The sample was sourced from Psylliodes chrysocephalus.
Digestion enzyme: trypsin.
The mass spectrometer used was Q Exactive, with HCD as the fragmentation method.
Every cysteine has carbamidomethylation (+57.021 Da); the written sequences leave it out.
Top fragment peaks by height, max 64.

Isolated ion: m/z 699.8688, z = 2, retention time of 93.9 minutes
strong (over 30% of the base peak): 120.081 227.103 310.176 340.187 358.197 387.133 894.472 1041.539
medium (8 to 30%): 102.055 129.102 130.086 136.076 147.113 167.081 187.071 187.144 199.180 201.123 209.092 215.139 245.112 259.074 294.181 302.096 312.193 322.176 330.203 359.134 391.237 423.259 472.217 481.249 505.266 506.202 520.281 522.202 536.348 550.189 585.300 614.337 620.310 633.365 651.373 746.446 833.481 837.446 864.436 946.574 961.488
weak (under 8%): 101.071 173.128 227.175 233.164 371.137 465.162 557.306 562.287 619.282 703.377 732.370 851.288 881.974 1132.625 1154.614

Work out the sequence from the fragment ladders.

Given a precursor m/z of 699.8688 and a charge of 2+, the neutral mass equals 1397.723 Da.

y ladder from the C-terminus, baseline water + proton = 19.018:
y1 147.113: +128.095 = K
y2 310.176: +163.063 = Y
y3 423.259: +113.083 = L/I
y4 536.348: +113.089 = L/I
y5 651.373: +115.025 = D
y6 837.446: +186.073 = W
y7 894.472: +57.026 = G
y8 1041.539: +147.067 = F
y9 1154.614: +113.075 = L/I
Final y -> MH+: 244.12 = a gap that may be F + P, or L/I + M (this step gives no order)

b ladder from the N-terminus, baseline proton = 1.007:
b2 245.112: +244.105 = a gap that may be F + P, or L/I + M, or M(+15.99) + P (this step gives no order)
b3 358.197: +113.085 = L/I
b4 505.266: +147.069 = F
b5 562.287: +57.021 = G

Partial sequence: <244.105>LFGWDLLYK. Leu and Ile weigh the same, so both are written L.

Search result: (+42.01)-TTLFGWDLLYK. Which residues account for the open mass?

- (+42.01)-TT: calculated 244.106, observed 244.105
Total: 1397.723 Da calculated, 1397.723 Da from the precursor.

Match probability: 99%
Ions assigned:
b2-H2O 227.10
y8 1041.54
y7 894.47
b3 358.20
b3-H2O 340.19
y2 310.18
imm. F 120.08
int(TL-CO) 187.14
b2 245.11
y1 147.11
a3 330.20
int(GWD) 359.13
y3 423.26
int(GWDL) 472.22
imm. Y 136.08
y4 536.35
y5-H2O 633.37
b4 505.27
int(TL) 215.14
y6 837.45
int(LL-CO) 199.18
y5 651.37
y1-NH3 130.09
y1-H2O 129.10
int(FGWD) 506.20
int(LL) 227.18
y9 1154.61
b5 562.29